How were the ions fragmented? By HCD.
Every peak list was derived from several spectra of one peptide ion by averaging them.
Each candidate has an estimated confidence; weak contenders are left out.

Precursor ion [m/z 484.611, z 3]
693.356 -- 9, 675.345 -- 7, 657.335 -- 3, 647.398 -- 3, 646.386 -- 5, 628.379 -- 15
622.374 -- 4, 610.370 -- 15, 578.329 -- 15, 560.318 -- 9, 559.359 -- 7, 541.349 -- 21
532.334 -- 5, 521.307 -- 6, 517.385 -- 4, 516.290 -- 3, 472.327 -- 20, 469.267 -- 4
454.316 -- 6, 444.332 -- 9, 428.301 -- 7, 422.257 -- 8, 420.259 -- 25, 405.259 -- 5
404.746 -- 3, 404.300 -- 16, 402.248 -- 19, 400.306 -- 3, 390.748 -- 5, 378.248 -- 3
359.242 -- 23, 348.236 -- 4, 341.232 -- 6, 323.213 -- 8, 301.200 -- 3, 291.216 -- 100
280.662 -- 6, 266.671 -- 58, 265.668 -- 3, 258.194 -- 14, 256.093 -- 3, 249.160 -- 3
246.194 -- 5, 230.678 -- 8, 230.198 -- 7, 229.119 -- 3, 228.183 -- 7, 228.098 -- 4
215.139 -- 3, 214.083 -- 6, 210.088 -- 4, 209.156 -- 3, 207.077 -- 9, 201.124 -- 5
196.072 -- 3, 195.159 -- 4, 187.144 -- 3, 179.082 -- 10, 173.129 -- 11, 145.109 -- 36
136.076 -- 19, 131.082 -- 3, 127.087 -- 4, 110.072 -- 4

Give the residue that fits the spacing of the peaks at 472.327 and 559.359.
The spacing comes out at 87.032. That corresponds to serine (S), residue mass 87.032.

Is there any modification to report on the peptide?
Yes; an iTRAQ 4-plex tag on the N-terminus and an iTRAQ 4-plex tag on K11.

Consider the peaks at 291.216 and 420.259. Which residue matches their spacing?
The distance between the peaks is 129.043, which fits the residue mass of glutamate (E), 129.043.

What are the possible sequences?
[+144.1021]-LTLSSIDGTEK[+144.1021]
P(correct): 0.99

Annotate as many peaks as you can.
intact tag: 145.109
int. LS-CO: 173.129
int. TL-CO: 187.144
int. LS: 201.124
int. TL: 215.139
int. ID: 229.119
a1: 230.198
b1: 258.194
y4-H2O++: 280.662
y1: 291.216
b2-H2O: 341.232
b2: 359.242
y2-H2O: 402.248
y2: 420.259
a3: 444.332
b3-H2O: 454.316
b3: 472.327
y3: 521.307
b4-H2O: 541.349
b4: 559.359
y4-H2O: 560.318
y4: 578.329
b5-H2O: 628.379
b5: 646.386
b5 isotope: 647.398
y5-H2O: 675.345
y5: 693.356

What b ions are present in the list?
b1, b2, b3, b4 and b5.

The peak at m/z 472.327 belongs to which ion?
The peak at m/z 472.327 belongs to b3, i.e. the first 3 residues (LTL), charge 1+.

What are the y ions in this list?
y1, y2, y3, y4 and y5.